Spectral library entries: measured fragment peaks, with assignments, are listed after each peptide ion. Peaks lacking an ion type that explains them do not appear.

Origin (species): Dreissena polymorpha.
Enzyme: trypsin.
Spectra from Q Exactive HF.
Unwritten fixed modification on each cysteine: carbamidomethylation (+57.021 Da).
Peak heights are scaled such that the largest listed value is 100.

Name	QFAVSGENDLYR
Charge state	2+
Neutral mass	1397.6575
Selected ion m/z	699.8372
Mass,Height,label
101.071,14,a1+
102.055,5,imm(E)
120.081,18,imm(F)
136.076,9,imm(Y)
158.093,3,y1-NH3+
175.119,40,y1+
187.108,3,int(VS)
216.098,6,int(EN-CO)
244.093,6,int(EN)
248.139,32,a2+
258.123,26,b2-H2O+
259.108,7,b2-NH3+
276.134,18,b2+
329.160,23,b3-H2O+
330.144,23,b3-NH3+
338.182,7,y2+
347.172,27,b3+
428.230,4,b4-H2O+
451.264,25,y3+
680.333,14,y5+
690.828,13,p-H2O++
809.379,8,y6+
866.398,32,y7+
935.424,3,y8-H2O+
953.431,100,y8+
1052.499,28,y9+
1123.535,49,y10+
1270.606,4,y11+
Certainty: firm

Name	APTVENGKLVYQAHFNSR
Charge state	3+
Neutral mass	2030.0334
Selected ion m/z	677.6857
Mass,Height,label
141.102,53,a2+
169.097,36,b2+
171.113,11,int(PT-CO)
173.129,24,int(TV-CO)
175.119,44,y1+
181.097,21,int(PT-H2O)
186.124,12,int(GK)
199.108,20,int(PT)
201.124,12,int(TV)
252.134,19,b3-H2O+
270.144,30,b3+
300.167,10,int(NGK)
330.663,26,y5++
341.219,21,a4+
369.213,8,b4+
376.194,7,y3+
427.218,6,int(PTVE)
511.743,7,y8++
523.263,34,y4+
660.327,75,y5+
731.360,59,y6+
767.402,8,y13++
859.427,57,y7+
1022.484,100,y8+
1121.554,56,y9+
1234.630,50,y10+
Certainty: firm

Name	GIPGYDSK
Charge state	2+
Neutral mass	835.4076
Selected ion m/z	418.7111
Mass,Height,label
70.066,74,imm(P)
84.081,24,imm(K-NH3)
86.097,35,imm(L/I)
101.108,2,imm(K)
127.086,4,int(PG-CO)
129.102,43,y1-H2O+
130.087,8,y1-NH3+
136.076,9,imm(Y)
143.118,100,a2+
147.113,14,y1+
155.081,21,int(PG)
171.113,12,b2+
193.096,2,int(GY-CO)
216.135,10,y2-H2O+
217.118,1,y2-NH3+
221.093,2,int(GY)
234.145,63,y2+
279.098,2,int(YD)
318.144,13,int(PGY)
324.654,2,y6-H2O++
333.658,35,y6++
336.119,4,int(GYD)
349.170,7,y3+
433.171,48,int(PGYD)
512.233,6,y4+
520.202,2,int(PGYDS)
551.246,1,y5-H2O+
569.256,34,y5+
648.298,1,y6-H2O+
666.307,18,y6+
Certainty: firm

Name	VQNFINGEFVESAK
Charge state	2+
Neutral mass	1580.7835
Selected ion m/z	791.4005
Mass,Height,label
120.081,88,imm(F)
129.102,83,y1-H2O+
147.113,17,y1+
211.108,46,b2-NH3+
228.134,100,b2+
243.109,16,int(QN)
305.182,43,y3+
342.177,60,b3+
375.200,12,int(NFI)
434.223,22,y4+
461.248,11,a4+
489.245,17,b4+
533.292,16,y5+
680.364,23,y6+
866.422,55,y8+
980.471,85,y9+
1093.554,20,y10+
1354.650,41,y12+
Certainty: firm